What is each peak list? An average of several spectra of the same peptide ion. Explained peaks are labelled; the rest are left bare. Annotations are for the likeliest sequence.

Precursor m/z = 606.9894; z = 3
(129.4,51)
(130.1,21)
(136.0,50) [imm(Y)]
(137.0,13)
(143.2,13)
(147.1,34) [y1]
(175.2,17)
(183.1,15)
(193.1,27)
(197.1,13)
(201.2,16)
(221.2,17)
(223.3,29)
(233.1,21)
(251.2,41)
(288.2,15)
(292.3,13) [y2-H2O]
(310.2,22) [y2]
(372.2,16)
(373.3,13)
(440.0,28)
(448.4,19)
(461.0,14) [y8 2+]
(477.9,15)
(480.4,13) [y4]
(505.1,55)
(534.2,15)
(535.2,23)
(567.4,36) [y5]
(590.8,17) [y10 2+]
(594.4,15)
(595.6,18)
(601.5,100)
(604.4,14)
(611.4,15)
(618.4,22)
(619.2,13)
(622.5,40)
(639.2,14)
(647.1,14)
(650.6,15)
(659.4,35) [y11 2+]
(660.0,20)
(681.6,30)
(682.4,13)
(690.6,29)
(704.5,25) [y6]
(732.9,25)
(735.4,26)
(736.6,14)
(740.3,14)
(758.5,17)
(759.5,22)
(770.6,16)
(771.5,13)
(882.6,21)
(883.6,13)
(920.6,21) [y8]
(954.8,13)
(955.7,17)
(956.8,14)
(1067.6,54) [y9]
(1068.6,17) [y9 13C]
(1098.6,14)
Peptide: QLFIHLFSEHSGIYK
Estimated confidence: confident
Modified residues: none
Bonds covered: 9 of 14
Order taken from the database: Q1-I4, S8-E9, G12-I13

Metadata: Material from Zea mays was analysed. Precursor fragmentation: HCD. Expect fragment mass errors of up to 0.5 m/z.